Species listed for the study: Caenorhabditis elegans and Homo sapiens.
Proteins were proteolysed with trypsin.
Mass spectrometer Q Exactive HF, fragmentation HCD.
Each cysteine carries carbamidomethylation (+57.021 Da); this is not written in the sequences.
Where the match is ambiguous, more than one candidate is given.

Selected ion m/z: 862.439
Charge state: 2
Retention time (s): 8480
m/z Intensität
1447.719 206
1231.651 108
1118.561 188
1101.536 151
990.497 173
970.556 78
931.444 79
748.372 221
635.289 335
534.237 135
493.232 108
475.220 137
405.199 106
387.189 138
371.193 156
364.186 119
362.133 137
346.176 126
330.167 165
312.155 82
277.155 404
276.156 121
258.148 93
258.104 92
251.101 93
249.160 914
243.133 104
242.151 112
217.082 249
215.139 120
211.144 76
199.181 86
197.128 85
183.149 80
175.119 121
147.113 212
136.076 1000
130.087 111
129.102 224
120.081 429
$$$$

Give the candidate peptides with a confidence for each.
LYSEIQELLTEEEK [99%]

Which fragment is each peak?
129.102: y1-H2O; 130.087: y1-NH3; 136.076: imm(Y); 147.113: y1; 197.128: int(LT-H2O); 215.139: int(LT); 217.082: int(SE); 242.151: int(IQ); 243.133: int(EI); 249.160: a2; 251.101: int(YS); 258.148: y2-H2O; 276.156: y2; 277.155: b2; 312.155: int(SEI-H2O); 330.167: int(SEI); 346.176: b3-H2O; 364.186: b3; 371.193: int(EIQ); 387.189: y3-H2O; 405.199: y3; 475.220: b4-H2O; 493.232: b4; 534.237: y4; 635.289: y5; 748.372: y6; 990.497: y8; 1101.536: y9-NH3; 1118.561: y9; 1231.651: y10; 1447.719: y12

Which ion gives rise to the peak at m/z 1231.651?
The peak at m/z 1231.651 is the ion y10, which here means the last 10 residues (IQELLTEEEK), charge 1+.